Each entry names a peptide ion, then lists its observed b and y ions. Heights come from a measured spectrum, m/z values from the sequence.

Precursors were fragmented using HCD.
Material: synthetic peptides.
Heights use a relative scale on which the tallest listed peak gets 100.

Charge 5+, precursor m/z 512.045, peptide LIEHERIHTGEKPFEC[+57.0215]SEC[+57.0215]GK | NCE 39
147.113; 36% "y1" / 204.134; 59% "y2" /
227.175; 15% "b2" / 364.165; 100% "y3" /
370.639; 4% "y6++" / 389.714; 4% "b6++" /
396.216; 3% "b10+++" / 439.230; 4% "b11+++" /
493.208; 23% "y4" / 493.277; 3% "b4" /
514.785; 4% "b8++" / 557.221; 14% "y9++" /
580.240; 44% "y5" / 593.820; 5% "b10++" /
606.316; 3% "b15+++" / 621.268; 7% "y10++" /
658.341; 16% "b11++" / 688.647; 4% "y17+++" /
722.389; 6% "b12++" / 734.334; 8% "y18+++" /
740.270; 34% "y6" / 764.824; 5% "y13++" /
778.421; 10% "b6" / 869.313; 22% "y7" /
1016.381; 12% "y8" / 1113.434; 23% "y9"

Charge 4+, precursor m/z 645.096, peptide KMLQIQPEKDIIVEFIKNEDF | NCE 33
166.086; 100% "y1" / 251.146; 3% "b4++" /
260.143; 4% "b2" / 281.113; 15% "y2" /
307.688; 1% "b5++" / 371.718; 3% "b6++" /
383.193; 3% "y6++" / 420.244; 1% "b7++" /
456.727; 3% "y7++" / 501.285; 17% "b4" /
524.199; 3% "y4" / 537.287; 1% "y13+++" /
548.813; 1% "b9++" / 606.326; 53% "b10++" /
614.369; 28% "b5" / 627.324; 1% "y10++" /
652.294; 49% "y5" / 662.868; 55% "b11++" /
719.410; 29% "b12++" / 723.410; 2% "b18+++" /
742.428; 44% "b6" / 765.378; 24% "y6" /
768.945; 10% "b13++" / 804.766; 5% "b20+++" /
805.427; 5% "y13++" / 833.466; 11% "b14++" /
839.481; 2% "b7" / 907.000; 4% "b15++" /
912.446; 19% "y7" / 918.475; 2% "y15++" /
963.542; 1% "b16++" / 968.523; 8% "b8" /
1041.489; 8% "y8" / 1096.618; 2% "b9" /
1140.557; 2% "y9" / 1211.645; 3% "b10"

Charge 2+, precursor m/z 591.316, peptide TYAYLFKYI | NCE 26
132.102; 17% "y1" / 265.118; 92% "b2" /
336.155; 56% "b3" / 570.329; 40% "y4" /
683.413; 23% "y5" / 846.476; 24% "y6" /
917.513; 100% "y7"

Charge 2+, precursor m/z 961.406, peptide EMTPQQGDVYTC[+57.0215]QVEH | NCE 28
156.077; 29% "y1" / 261.090; 8% "b2" /
285.119; 12% "y2" / 384.188; 9% "y3" /
512.246; 4% "y4" / 672.277; 12% "y5" /
715.308; 4% "b6" / 732.315; 4% "y12++" /
772.329; 17% "b7" / 773.325; 22% "y6" /
780.841; 100% "y13++" / 831.365; 20% "y14++" /
936.388; 27% "y7" / 1035.456; 14% "y8" /
1150.483; 10% "y9" / 1207.505; 31% "y10" /
1335.563; 13% "y11" / 1463.622; 3% "y12" /
1560.675; 13% "y13"

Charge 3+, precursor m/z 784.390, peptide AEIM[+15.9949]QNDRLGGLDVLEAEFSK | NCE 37
147.113; 38% "y1" / 201.087; 100% "b2" /
234.145; 65% "y2" / 314.171; 33% "b3" /
381.213; 71% "y3" / 461.206; 6% "b4" /
510.256; 25% "y4" / 581.293; 45% "y5" /
710.336; 37% "y6" / 715.341; 5% "b13++" /
767.417; 10% "y14++" / 823.420; 31% "y7" /
824.931; 7% "y15++" / 881.952; 16% "y16++" /
922.488; 13% "y8" / 945.981; 13% "y17++" /
1019.499; 8% "y18++" / 1037.515; 14% "y9" /
1264.642; 6% "y12"

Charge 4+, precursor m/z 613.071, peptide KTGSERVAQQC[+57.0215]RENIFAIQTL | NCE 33
132.102; 38% "y1" / 230.150; 2% "b2" /
233.150; 79% "y2" / 361.208; 3% "y3" /
479.259; 1% "b9++" / 548.934; 7% "b14+++" /
586.629; 35% "b15+++" / 635.651; 50% "b16+++" /
659.330; 100% "b17+++" / 697.025; 10% "b18+++" /
739.711; 5% "b19+++" / 740.711; 1% "y19+++" /
765.876; 1% "b13++" / 773.394; 2% "b20+++" /
774.394; 1% "y20+++" / 822.897; 5% "b14++" /
879.439; 15% "b15++" / 952.973; 17% "b16++" /
988.492; 74% "b17++" / 1045.034; 22% "b18++" /
1109.063; 3% "b19++"

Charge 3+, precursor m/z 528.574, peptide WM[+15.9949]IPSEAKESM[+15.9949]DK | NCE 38
147.113; 41% "y1" / 262.140; 23% "y2" /
334.122; 48% "b2" / 412.695; 15% "y7++" /
447.206; 12% "b3" / 496.207; 31% "y4" /
520.732; 23% "y9++" / 569.258; 100% "y10++" /
625.250; 48% "y5" / 753.345; 22% "y6" /
824.382; 22% "y7" / 953.424; 15% "y8" /
1040.456; 31% "y9" / 1137.509; 35% "y10"

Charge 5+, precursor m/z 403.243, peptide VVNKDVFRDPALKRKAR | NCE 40
175.119; 32% "y1" / 199.144; 3% "b2" /
246.156; 3% "y2" / 265.680; 1% "y4++" /
313.879; 4% "y8+++" / 329.727; 4% "y5++" /
374.251; 8% "y3" / 386.269; 7% "y6++" /
404.255; 1% "y10+++" / 421.788; 14% "y7++" /
453.277; 8% "y11+++" / 470.314; 100% "y8++" /
486.300; 16% "y12+++" / 524.642; 10% "y13+++" /
527.828; 3% "y9++" / 530.352; 1% "y4" /
567.341; 7% "y14+++" / 605.355; 6% "y15+++"

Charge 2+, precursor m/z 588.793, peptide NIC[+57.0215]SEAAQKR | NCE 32
175.119; 8% "y1" / 228.134; 19% "b2" /
287.177; 1% "y5++" / 303.214; 3% "y2" /
351.698; 1% "y6++" / 388.165; 10% "b3" /
395.214; 2% "y7++" / 431.272; 5% "y3" /
475.230; 36% "y8++" / 502.310; 10% "y4" /
531.772; 11% "y9++" / 573.347; 19% "y5" /
604.240; 1% "b5" / 675.277; 1% "b6" /
702.389; 14% "y6" / 789.421; 48% "y7" /
949.452; 100% "y8" / 1062.536; 1% "y9"